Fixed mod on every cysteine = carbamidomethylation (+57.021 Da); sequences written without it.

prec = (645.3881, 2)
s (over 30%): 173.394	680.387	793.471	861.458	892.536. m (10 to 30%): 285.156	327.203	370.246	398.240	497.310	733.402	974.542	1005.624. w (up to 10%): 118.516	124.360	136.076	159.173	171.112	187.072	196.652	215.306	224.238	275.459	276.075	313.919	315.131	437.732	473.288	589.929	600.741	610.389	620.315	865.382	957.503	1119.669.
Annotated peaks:
m/z 171.112: b2
m/z 285.156: b3
m/z 327.203: int(VNL)
m/z 370.246: a4
m/z 398.240: b4
m/z 497.310: b5
m/z 610.389: b6
m/z 680.387: y6
m/z 793.471: y7
m/z 892.536: y8
m/z 1005.624: y9
m/z 1119.669: y10
Rank 1: AVNLVIPGTHIR
Estimated probability: 90%
PTMs: none; Mass error: +0.1 ppm; Explained intensity: 62%; Organism: Ferrimicrobium acidiphilum; Neutral mass: 1288.762 Da; Residues whose order the peaks leave open: A1-V2, P7-R12

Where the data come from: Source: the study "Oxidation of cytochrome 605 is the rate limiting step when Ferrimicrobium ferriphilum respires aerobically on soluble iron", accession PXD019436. The sample originates from Ferrimicrobium acidiphilum DSM 19497. Recorded for this sample: run type: fraction series; strain: DSM 19497; material: cells; fraction: basic reverse phase fraction 03. Digest: trypsin. MS/MS on Orbitrap Fusion, fragmentation by HCD.